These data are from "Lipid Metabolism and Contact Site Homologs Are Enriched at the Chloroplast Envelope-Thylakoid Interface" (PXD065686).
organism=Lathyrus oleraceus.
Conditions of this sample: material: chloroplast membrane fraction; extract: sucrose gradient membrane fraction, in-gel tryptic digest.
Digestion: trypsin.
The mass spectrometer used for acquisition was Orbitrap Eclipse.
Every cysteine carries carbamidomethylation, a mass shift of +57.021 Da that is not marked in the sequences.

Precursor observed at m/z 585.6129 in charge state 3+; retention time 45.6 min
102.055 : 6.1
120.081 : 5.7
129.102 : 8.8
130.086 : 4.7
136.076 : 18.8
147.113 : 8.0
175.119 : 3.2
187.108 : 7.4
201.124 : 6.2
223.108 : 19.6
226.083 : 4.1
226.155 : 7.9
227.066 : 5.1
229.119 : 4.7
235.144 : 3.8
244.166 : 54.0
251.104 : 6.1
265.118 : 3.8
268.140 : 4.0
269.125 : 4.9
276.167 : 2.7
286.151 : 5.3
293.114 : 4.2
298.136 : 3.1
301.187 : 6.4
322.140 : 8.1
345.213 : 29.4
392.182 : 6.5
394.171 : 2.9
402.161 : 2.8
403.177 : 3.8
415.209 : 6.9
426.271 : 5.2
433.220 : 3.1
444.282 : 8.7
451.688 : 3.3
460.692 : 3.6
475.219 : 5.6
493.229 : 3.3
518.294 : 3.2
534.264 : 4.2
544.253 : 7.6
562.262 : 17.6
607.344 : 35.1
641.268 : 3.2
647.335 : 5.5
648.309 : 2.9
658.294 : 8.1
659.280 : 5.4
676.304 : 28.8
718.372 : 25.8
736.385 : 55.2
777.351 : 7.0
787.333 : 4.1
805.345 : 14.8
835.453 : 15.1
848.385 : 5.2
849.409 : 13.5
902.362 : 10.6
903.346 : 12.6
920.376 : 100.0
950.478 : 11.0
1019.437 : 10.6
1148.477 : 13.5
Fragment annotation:
- b7, 920.38
- y6, 736.39
- y2, 244.17
- y5, 607.34
- y3, 345.21
- b5, 676.30
- y6-H2O, 718.37
- imm Y, 136.08
- b4, 562.26
- y7, 835.45
- b6, 805.35
- b9, 1148.48
- b7-NH3, 903.35
- y8, 950.48
- b8, 1019.44
- b7-H2O, 902.36
- y1-H2O, 129.10
- y4, 444.28
- b5-H2O, 658.29
- y1, 147.11
- y2-H2O, 226.16
- b4-H2O, 544.25
- a6, 777.35
- b3-H2O, 415.21
- int(VEY), 392.18
- int(VT), 201.12
- a1, 102.06
- imm F, 120.08
- b5-NH3, 659.28
- b2, 286.15
- y4-H2O, 426.27
- b2-NH3, 269.13
- y1-NH3, 130.09
- int(VE), 229.12
- int(EY), 293.11
- a4, 534.26
- b6-H2O, 787.33
- b2-H2O, 268.14
- int(EY-CO), 265.12
- b6^2, 403.18
- b7^2, 460.69
- b7-H2O^2, 451.69
- int(EYVT), 493.23
- b3, 433.22
- b6-H2O^2, 394.17
- a5, 648.31
Putative peptide: ERFENEDVEYVTPK
Chance of being right: 0.99
Modifications: none
Formula: C77H115N19O28
Error: +0.6 ppm
Share of listed intensity explained: 85%
Bonds covered: 12 of 13
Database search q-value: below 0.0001
From protein: AIG1-type G domain-containing protein (KIW84_050072, A0A9D4WIU8)
Neutral mass: 1753.817 Da
Stretches of unproven order: E1-R2